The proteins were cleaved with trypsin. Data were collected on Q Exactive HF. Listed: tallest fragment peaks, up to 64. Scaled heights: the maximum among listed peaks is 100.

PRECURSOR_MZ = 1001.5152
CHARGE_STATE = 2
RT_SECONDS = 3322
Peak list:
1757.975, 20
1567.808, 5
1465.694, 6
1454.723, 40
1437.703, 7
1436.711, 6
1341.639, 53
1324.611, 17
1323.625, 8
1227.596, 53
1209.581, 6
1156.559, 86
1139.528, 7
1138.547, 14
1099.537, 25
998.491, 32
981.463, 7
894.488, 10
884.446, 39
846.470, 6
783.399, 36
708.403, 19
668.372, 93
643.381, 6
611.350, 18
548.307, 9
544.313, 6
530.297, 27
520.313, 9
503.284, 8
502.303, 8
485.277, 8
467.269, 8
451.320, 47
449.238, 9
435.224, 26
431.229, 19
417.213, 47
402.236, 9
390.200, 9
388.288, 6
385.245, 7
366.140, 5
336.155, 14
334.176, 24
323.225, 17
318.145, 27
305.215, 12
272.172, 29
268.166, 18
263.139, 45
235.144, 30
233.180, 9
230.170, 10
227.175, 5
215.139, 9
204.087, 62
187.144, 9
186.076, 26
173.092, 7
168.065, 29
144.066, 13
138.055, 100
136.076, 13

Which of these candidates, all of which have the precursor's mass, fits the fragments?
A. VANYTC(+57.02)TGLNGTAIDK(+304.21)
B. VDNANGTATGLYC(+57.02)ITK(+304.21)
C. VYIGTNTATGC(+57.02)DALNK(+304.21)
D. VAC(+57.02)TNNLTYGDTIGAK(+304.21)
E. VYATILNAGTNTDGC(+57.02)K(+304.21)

Candidate E, VYATILNAGTNTDGC(+57.02)K(+304.21).

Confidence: 0.99
Annotated peaks: 668.372 y3+, 1156.559 y8+, 1227.596 y9+, 1341.639 y10+, 417.213 b4-H2O+, 451.320 y1+, 263.139 b2+, 1454.723 y11+, 884.446 y5+, 783.399 y4+, 998.491 y6+, 235.144 a2+, 530.297 b5-H2O+, 318.145 int(YAT-H2O), 435.224 b4+, 1099.537 y7+, 334.176 b3+, 611.350 y2+, 1324.611 y10-NH3+, 336.155 int(YAT), 1138.547 y8-H2O+, 136.076 Imm-Y, 305.215 intact tag, 548.307 b5+, 187.144 int(TI-CO), 520.313 a5+, 215.139 int(TI), 449.238 int(YATI), 1323.625 y10-H2O+, 1437.703 y11-NH3+, 981.463 y6-NH3+, 1139.528 y8-NH3+, 173.092 int(AT), 643.381 b6-H2O+, 846.470 b8+, 1209.581 y9-H2O+, 1436.711 y11-H2O+, 227.175 int(IL), 1567.808 y12+